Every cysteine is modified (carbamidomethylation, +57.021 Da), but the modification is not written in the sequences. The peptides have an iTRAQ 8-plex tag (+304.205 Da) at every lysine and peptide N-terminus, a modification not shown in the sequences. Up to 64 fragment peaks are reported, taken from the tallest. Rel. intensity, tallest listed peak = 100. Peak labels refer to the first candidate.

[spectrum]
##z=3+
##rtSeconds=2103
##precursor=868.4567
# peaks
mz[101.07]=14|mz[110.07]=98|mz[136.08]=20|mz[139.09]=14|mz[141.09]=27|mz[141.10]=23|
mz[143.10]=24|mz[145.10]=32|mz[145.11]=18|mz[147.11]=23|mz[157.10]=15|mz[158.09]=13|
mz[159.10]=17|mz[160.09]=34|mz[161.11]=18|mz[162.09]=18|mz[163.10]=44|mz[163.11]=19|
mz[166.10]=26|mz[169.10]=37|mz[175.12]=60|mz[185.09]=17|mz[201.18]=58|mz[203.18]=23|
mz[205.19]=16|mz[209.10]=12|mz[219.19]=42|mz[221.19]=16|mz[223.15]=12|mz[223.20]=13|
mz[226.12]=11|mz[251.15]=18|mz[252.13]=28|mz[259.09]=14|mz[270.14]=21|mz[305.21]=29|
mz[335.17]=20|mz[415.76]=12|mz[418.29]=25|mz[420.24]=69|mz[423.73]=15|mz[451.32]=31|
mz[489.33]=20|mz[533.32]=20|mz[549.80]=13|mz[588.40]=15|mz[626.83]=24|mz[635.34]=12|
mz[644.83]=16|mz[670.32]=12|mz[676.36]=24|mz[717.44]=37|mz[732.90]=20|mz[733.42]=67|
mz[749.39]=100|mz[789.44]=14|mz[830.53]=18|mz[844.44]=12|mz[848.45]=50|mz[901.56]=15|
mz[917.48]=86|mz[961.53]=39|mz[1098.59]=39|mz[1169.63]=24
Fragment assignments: 175.12 y1+, 733.42 y7+, 848.45 y8+, 961.53 y9+, 1098.59 y10+, 549.80 y10++, 1169.63 y11+, 420.24 b1+, 533.32 b2+, 749.39 b4+, 917.48 b6+, 158.09 y1-NH3+, 252.13 internal PAT-H2O, 270.14 internal PAT, 110.07 imm(H)
Sequences that fit:
* DLTDPAPATTFAHLDGTTVLSR	0.90
PTMs: only the fixed ones; Monoisotopic mass: 2602.3545 Da; Precursor error: -2.4 ppm; Explained intensity: 41%; Organism: Microcystis aeruginosa; Peptide ends: one end was not made by the enzyme; Order not shown by the fragments: T3-D4, P5-A6, P7-F11, G16-S21

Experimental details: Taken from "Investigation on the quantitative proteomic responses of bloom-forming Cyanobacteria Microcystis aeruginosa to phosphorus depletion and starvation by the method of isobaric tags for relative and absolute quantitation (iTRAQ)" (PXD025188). Biological source: Microcystis aeruginosa. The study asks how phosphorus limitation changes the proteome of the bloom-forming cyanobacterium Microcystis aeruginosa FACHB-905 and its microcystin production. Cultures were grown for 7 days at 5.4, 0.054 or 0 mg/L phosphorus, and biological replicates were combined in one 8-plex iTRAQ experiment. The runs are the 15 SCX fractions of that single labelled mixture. The sample: strain: FACHB-905; material: cells; medium: BG-11 with varied phosphorus; time: 7 days; mixed conditions: phosphorus 5.4 mg/L (2 replicates), 0.054 mg/L (3 replicates), 0 mg/L (3 replicates); fraction: SCX fraction 8. Digestion was done with trypsin. Instrument used: Q Exactive HF. Fragmentation used: HCD.